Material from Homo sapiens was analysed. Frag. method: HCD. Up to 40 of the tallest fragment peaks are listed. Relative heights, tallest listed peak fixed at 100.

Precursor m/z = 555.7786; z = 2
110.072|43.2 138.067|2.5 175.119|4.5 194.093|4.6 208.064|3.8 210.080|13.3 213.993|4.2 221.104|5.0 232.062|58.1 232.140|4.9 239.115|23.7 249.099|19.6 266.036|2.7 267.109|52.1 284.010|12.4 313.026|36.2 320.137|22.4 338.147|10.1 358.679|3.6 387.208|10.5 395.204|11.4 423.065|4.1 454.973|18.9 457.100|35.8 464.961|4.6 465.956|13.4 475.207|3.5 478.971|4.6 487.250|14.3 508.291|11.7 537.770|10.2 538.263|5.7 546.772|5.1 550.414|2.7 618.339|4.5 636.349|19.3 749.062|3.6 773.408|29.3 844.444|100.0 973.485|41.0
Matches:
1. HEAHQLYGR (prob. 99%)
Mods: none; Elemental formula: C48H71N17O14; Calculated mass: 1109.5366 Da; Precursor mass error: +5.4 ppm; Explained intensity: 63%; Bond coverage: 8 of 8; From protein: Glutathione hydrolase 7 (GGT7, Q9UJ14); Residues: 240-248; Organism: Homo sapiens; Order taken from the database: none
Peak assignments: 110.072 is immonium H, 175.119 is y1, 232.140 is y2, 239.115 is a2, 249.099 is b2-H2O, 267.109 is b2, 320.137 is b3-H2O, 338.147 is b3, 358.679 is b6(2+), 387.208 is y6(2+), 395.204 is y3, 475.207 is b4, 487.250 is y8(2+), 508.291 is y4, 546.772 is p-H2O(2+), 636.349 is y5, 773.408 is y6, 844.444 is y7, 973.485 is y8